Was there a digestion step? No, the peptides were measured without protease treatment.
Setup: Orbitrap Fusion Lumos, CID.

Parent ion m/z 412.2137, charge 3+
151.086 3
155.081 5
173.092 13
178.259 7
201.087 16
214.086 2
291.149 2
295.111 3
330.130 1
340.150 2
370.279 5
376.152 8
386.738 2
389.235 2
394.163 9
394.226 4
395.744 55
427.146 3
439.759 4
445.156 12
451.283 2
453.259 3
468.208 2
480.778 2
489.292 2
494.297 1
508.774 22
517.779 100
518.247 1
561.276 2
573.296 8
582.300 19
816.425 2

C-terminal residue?
Leucine or isoleucine [L/I].

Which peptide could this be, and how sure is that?
AEEDPAKFKSI, probability 99%

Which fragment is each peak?
173.092 a2, 201.087 b2, 330.130 b3, 386.738 y7-H2O 2+, 395.744 y7 2+, 427.146 b4-H2O, 445.156 b4, 453.259 y8 2+, 494.297 y4, 508.774 y9-H2O 2+, 517.779 y9 2+, 573.296 y10-H2O 2+, 582.300 y10 2+

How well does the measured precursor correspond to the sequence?
The mass error is -3.9 ppm, as the calculated m/z is 412.2153.

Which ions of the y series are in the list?
y4, y7, y8, y9 and y10.

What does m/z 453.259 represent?
The signal at m/z 453.259 corresponds to y8 2+, namely the last 8 residues (DPAKFKSI), charge 2+.